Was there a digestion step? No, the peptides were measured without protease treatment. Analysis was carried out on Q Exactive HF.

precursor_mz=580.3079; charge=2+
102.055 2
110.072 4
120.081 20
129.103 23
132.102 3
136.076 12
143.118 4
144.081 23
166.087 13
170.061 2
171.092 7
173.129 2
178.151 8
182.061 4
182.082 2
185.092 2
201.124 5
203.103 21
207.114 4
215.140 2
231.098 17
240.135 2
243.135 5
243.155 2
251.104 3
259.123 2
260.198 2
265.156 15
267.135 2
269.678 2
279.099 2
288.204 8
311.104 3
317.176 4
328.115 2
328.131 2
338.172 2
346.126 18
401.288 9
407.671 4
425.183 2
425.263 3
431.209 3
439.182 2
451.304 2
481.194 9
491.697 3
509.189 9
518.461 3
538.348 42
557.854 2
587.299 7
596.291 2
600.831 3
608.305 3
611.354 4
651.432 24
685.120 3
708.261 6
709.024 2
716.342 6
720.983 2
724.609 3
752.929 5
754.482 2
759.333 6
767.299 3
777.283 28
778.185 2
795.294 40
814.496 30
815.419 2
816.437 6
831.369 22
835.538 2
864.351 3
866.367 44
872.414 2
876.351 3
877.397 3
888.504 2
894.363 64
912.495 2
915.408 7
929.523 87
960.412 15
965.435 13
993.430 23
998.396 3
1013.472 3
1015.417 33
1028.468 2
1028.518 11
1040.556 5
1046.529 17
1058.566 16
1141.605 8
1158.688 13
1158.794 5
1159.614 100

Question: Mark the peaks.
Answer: y1 = 132.102 | y2 = 288.204 | y3 = 401.288 | y4 = 538.348 | y4++ = 269.678 | y5 = 651.432 | y6 = 814.496 | y7 = 929.523 | y8 = 1058.566 | b2 = 231.098 | b3 = 346.126 | b4 = 509.189 | b6 = 759.333 | b7 = 872.414 | b8 = 1028.518 | y7-NH3 = 912.495 | y8-H2O = 1040.556 | b3-H2O = 328.115 | a2 = 203.103 | a4 = 481.194 | prec = 1159.614 | imm E = 102.055 | imm H = 110.072 | imm Y = 136.076

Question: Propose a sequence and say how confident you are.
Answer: TEDYIHIRI
Assignment confidence: 99%